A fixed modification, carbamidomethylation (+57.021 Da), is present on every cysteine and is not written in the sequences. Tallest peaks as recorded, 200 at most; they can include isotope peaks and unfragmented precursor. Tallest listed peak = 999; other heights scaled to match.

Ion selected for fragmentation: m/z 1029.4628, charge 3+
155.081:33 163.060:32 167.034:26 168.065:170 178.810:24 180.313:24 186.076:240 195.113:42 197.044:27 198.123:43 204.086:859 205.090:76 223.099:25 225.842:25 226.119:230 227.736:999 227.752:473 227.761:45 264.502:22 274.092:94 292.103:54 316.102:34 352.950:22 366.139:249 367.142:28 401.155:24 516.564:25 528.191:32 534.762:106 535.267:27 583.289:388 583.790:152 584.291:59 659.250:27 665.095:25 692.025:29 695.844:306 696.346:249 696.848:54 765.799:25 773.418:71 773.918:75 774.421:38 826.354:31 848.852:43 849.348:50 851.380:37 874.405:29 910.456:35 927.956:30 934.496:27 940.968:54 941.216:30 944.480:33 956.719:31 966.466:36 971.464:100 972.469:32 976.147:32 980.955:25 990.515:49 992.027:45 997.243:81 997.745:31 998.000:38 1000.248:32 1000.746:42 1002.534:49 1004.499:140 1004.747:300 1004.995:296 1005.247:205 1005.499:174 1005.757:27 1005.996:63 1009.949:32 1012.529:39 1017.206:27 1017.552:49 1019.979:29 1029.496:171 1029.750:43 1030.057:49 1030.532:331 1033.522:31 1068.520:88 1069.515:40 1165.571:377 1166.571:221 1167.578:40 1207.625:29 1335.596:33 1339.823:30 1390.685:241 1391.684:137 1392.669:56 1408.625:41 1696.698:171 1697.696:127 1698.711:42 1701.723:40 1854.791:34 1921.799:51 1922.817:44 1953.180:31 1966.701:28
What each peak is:
- y8, 874.41
- y9 +P, 971.46
- y10 +P, 1068.52
- y10++, 534.76
- y11 +P, 1165.57
- y11++, 583.29
- y13 +PQ, 1390.69
- y13++, 695.84
- y28++, 1335.60
- b19, 1696.70
- b21 +PQ, 1921.80
- y10++ isotope, 535.27
- y11++ isotope, 583.79
- y11++ 2nd isotope, 584.29
- y13++ isotope, 696.35
- y13++ 2nd isotope, 696.85
- y9 isotope, 972.47
- y10 isotope, 1069.52
- y11 isotope, 1166.57
- y11 2nd isotope, 1167.58
- y13 isotope, 1391.68
- b19 isotope, 1697.70
- b19 2nd isotope, 1698.71
- b21 isotope, 1922.82
Proposed peptide: QNSSSSQGSSSNSGGSSGIPQPPPGMSFYAAK
Conf.: 0.60

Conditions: The enzyme used for digestion was trypsin. How were the ions fragmented? By HCD.